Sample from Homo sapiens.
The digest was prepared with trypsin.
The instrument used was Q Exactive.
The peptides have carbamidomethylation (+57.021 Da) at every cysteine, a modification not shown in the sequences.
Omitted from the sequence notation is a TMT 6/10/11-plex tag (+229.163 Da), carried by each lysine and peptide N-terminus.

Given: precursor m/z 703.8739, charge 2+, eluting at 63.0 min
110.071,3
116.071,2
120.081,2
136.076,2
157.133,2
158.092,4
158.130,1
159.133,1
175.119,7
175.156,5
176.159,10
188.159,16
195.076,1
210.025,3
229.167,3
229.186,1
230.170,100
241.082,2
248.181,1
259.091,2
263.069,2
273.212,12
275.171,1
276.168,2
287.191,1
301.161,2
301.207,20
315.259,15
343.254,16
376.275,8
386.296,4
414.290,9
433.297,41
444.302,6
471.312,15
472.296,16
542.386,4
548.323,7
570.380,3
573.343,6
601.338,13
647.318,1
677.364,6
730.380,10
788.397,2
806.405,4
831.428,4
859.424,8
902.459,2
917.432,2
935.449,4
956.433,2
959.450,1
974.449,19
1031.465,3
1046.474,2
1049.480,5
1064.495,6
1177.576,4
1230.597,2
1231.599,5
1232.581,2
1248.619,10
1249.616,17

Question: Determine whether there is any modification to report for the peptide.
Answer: No.

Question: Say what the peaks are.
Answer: 376.275 [y1], 433.297 [y2], 548.323 [y3], 677.364 [y4], 806.405 [y5], 935.449 [y6], 1064.495 [y7], 343.254 [b1], 472.296 [b2], 601.338 [b3], 730.380 [b4], 859.424 [b5], 974.449 [b6], 1031.465 [b7], 788.397 [y5-H2O], 917.432 [y6-H2O], 1046.474 [y7-H2O], 956.433 [b6-H2O], 315.259 [a1], 444.302 [a2], 573.343 [a3], 831.428 [a5], 230.170 [tag ion]

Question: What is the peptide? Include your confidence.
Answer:
#1 LEEEEDGK 0.99

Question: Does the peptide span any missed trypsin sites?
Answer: Count: 0.